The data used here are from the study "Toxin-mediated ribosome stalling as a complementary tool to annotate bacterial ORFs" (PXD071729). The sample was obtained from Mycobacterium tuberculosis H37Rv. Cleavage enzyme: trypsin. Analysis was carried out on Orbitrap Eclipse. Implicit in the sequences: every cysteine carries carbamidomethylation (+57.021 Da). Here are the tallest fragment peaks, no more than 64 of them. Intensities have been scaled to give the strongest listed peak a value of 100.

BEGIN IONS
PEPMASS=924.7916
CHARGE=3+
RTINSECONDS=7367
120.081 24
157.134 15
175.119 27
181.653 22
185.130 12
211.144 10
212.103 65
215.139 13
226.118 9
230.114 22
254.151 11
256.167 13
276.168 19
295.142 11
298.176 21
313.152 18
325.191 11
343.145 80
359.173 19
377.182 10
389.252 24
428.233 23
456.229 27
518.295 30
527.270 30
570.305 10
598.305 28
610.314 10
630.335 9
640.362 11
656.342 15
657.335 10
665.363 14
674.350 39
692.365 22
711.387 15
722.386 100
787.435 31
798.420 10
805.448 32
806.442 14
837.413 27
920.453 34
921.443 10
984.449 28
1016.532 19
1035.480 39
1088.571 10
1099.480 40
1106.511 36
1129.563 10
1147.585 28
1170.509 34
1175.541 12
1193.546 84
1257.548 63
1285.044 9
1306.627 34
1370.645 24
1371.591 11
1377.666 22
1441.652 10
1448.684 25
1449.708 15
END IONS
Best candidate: FTQTTLIPNMIAALSADM[+15.9949]DGFELTR [99%]
Formula: C121H194N30O40S2 | Calculated monoisotopic mass: 2771.3510 Da | Error: +0.7 ppm | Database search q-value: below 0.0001 | Source protein: Uncharacterized HTH-type transcriptional regulator Rv0472c (Rv0472c, P9WMD9) | Species: Mycobacterium tuberculosis | Observed mass: 2771.353 Da | Order not shown by the fragments: F1-Q3, T4-L6, P8-M10, I11-L14
Fragment assignments:
mz,ion
175.119,y1
276.168,y2
389.252,y3
518.295,y4
665.363,y5
722.386,y6
837.413,y7
984.449,y8
1099.480,y9
1170.509,y10
1257.548,y11
377.182,b3
692.365,b6
805.448,b7
1147.585,b10
920.453,y8-CH4SO
1035.480,y9-CH4SO
1106.511,y10-CH4SO
1193.546,y11-CH4SO
1306.627,y12-CH4SO
1377.666,y13-CH4SO
359.173,b3-H2O
674.350,b6-H2O
787.435,b7-H2O
157.134,int IA-CO
185.130,int IA
211.144,int IP
212.103,int PN
215.139,int TL
230.114,int TQ
256.167,int IAA
325.191,int IPN
343.145,int PNM
456.229,int IPNM
527.270,int PNMIA
598.305,int PNMIAA
120.081,imm F